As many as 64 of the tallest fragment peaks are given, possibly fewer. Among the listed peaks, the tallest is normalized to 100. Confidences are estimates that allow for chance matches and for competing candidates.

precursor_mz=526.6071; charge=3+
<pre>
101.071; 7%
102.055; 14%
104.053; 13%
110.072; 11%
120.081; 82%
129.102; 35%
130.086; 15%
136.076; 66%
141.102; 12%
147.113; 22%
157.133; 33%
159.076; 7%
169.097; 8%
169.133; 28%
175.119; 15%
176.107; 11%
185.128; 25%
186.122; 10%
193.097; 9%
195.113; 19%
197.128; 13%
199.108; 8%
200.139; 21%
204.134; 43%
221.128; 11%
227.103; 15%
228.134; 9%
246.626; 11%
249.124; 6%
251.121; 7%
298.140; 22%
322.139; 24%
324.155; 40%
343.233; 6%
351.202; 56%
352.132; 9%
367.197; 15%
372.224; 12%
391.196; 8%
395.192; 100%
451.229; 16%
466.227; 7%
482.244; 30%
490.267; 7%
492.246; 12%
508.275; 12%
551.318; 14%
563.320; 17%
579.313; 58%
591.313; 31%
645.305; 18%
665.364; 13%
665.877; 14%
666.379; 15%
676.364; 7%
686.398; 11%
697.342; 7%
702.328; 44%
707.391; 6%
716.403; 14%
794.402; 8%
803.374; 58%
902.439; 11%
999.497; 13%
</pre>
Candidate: IAPPEAPVTGYMFGK
Assignment confidence: confident, 99%
Modifications: none
Elemental formula: C74H112N16O20S
Calculated monoisotopic mass: 1576.7960 Da
Cleavages seen: 11 of 14
Protein match: Poly [ADP-ribose] polymerase 1 (PARP1, P09874)
Protein's organism: Homo sapiens
Measured neutral mass: 1576.799 Da
Order not shown by the fragments: I1-A2, P3-E5
Ions assigned: imm. E = 102.055; imm. M = 104.053; imm. F = 120.081; y1-H2O+ = 129.102; y1-NH3+ = 130.086; imm. Y = 136.076; int AP-CO = 141.102; y1+ = 147.113; a2+ = 157.133; int TG = 159.076; int AP = 169.097; int PV-CO = 169.133; y3++ = 176.107; b2+ = 185.128; y2-H2O+ = 186.122; int PP = 195.113; int PV = 197.128; int PE-CO = 199.108; y2+ = 204.134; int PE = 227.103; int PEA = 298.140; int TGY = 322.139; int PPE = 324.155; y3+ = 351.202; int GYM = 352.132; int APPE = 395.192; y4+ = 482.244; b5-H2O+ = 490.267; int PPEAP = 492.246; b5+ = 508.275; a6+ = 551.318; b6+ = 579.313; int PPEAPV = 591.313; y5+ = 645.305; b7+ = 676.364; y13++ = 697.342; y6+ = 702.328; y7+ = 803.374; y8+ = 902.439; y9+ = 999.497

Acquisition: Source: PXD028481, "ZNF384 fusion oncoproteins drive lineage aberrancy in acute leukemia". The sample material stems from Homo sapiens. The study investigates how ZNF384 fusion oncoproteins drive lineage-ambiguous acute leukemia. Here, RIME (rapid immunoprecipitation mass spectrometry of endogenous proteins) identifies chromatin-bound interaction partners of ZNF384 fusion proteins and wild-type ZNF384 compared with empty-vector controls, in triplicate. enzyme=trypsin. Instrument: Q Exactive, HCD.